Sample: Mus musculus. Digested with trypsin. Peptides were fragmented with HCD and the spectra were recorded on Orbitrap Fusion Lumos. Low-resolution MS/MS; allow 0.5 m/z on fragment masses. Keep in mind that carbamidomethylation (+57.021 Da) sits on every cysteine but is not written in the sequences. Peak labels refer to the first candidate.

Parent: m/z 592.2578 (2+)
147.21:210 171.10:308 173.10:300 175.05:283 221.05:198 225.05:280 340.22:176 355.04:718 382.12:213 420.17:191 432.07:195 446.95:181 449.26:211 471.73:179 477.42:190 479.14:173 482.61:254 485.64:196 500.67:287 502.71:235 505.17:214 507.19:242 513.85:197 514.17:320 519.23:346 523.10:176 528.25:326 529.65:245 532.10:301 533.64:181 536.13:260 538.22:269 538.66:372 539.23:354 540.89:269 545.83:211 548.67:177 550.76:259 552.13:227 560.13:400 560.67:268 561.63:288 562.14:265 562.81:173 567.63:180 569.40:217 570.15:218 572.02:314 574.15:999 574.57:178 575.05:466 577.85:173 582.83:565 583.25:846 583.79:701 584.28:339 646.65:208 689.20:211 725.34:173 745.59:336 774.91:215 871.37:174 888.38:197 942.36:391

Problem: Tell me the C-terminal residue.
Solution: K, lysine.

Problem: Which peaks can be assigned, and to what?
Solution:
- 147.21: y1
- 725.34: y7
- 942.36: y9
- 471.73: y9^2
- 507.19: y10^2
- 171.10: b2
- 528.25: b6-H2O
- 583.25: prec-H2O^2

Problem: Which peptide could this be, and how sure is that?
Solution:
#1 LGAGCSSM[+15.9949]AEGK 95%

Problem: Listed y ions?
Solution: y1, y7, y9 and y10.